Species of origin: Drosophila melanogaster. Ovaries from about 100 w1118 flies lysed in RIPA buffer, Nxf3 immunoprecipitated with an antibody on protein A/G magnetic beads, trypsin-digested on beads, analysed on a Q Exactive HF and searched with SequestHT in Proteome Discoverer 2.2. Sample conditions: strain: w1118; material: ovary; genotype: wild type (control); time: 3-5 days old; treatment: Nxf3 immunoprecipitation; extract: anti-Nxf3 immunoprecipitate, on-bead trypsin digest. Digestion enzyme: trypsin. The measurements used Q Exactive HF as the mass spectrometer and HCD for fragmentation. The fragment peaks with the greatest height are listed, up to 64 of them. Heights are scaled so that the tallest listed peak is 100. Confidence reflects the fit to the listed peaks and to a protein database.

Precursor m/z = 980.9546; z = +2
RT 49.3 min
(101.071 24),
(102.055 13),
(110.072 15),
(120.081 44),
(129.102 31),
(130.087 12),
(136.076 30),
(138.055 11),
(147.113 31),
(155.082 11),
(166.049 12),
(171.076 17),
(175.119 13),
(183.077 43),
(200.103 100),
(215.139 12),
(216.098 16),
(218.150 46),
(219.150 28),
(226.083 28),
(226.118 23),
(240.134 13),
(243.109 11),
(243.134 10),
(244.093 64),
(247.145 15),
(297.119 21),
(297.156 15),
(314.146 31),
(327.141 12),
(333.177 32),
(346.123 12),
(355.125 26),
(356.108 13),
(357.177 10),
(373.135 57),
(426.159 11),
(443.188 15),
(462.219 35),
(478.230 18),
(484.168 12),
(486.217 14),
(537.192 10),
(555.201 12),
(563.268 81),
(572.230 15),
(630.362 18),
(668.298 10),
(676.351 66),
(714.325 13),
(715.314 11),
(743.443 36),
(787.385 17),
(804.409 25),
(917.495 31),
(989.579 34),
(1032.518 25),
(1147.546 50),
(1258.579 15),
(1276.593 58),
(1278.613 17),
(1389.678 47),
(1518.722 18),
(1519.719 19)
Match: AQNEELEDDLQLTEDAK
Confidence: 0.99
Close rivals: -
PTMs: none
Molecular formula: C80H129N21O36
Precursor mass error: +1.9 ppm
Explained intensity: 72%
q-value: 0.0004
From protein: Myosin heavy chain, non-muscle (zip, Q99323)
Residues: 1630-1646
Taxon: Drosophila melanogaster
Annotated peaks:
(101.071 24) (Imm-Q),
(102.055 13) (Imm-E),
(110.072 15) (none),
(120.081 44) (none),
(129.102 31) (y1-H2O),
(130.087 12) (y1-NH3),
(136.076 30) (none),
(138.055 11) (none),
(147.113 31) (y1),
(155.082 11) (none),
(166.049 12) (none),
(171.076 17) (none),
(175.119 13) (none),
(183.077 43) (b2-NH3),
(200.103 100) (b2),
(215.139 12) (LT internal),
(216.098 16) (NE-CO internal),
(218.150 46) (y2),
(219.150 28) (none),
(226.083 28) (NE-H2O internal),
(226.118 23) (none),
(240.134 13) (none),
(243.109 11) (QN internal),
(243.134 10) (EL internal),
(244.093 64) (NE internal),
(247.145 15) (none),
(297.119 21) (b3-NH3),
(297.156 15) (none),
(314.146 31) (b3),
(327.141 12) (none),
(333.177 32) (y3),
(346.123 12) (TED internal),
(355.125 26) (NEE-H2O internal),
(356.108 13) (none),
(357.177 10) (DLQ internal),
(373.135 57) (NEE internal),
(426.159 11) (b4-NH3),
(443.188 15) (b4),
(462.219 35) (y4),
(478.230 18) (none),
(484.168 12) (none),
(486.217 14) (NEEL internal),
(537.192 10) (none),
(555.201 12) (b5-NH3),
(563.268 81) (y5),
(572.230 15) (b5),
(630.362 18) (none),
(668.298 10) (none),
(676.351 66) (y6),
(714.325 13) (none),
(715.314 11) (none),
(743.443 36) (none),
(787.385 17) (y7-NH3),
(804.409 25) (y7),
(917.495 31) (y8),
(989.579 34) (none),
(1032.518 25) (y9),
(1147.546 50) (y10),
(1258.579 15) (y11-H2O),
(1276.593 58) (y11),
(1278.613 17) (none),
(1389.678 47) (y12),
(1518.722 18) (y13),
(1519.719 19) (y13 13C)